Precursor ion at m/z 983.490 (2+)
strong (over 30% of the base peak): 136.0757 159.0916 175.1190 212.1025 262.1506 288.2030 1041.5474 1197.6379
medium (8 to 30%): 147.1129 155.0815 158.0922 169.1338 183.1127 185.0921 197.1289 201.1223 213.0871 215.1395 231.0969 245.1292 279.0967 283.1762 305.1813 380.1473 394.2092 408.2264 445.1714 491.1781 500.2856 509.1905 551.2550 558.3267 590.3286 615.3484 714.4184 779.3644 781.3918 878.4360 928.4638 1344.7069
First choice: ETYDLFGVIFSGHPDLR - almost certain
Elemental formula: C91H132N22O27
Calculated mass: 1964.9632 Da
Explained intensity: 51%
Order taken from the database: E1-T2, Y3-D4, G7-V8, S11-H13, P14-D15
Marked peaks:
- imm Y, 136.0757
- y(1)-NH3, 158.0922
- y(1), 175.1190
- b(2)-H2O, 213.0871
- b(2), 231.0969
- YD internal, 279.0967
- y(2), 288.2030
- TYD internal, 380.1473
- b(4)-H2O, 491.1781
- y(4), 500.2856
- b(4), 509.1905
- y(7), 781.3918
- y(8), 928.4638
- y(9), 1041.5474
- y(11), 1197.6379
- y(12), 1344.7069

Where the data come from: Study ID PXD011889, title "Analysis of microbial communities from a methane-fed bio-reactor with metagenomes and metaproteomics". Recorded for this sample: organism: bioreactor microbial community (Methylocystis, Pseudoxanthomonas, Meiothermus); treatment: methane with selenate as electron acceptor. enzyme=trypsin. Instrument and fragmentation method: Q Exactive Plus, HCD.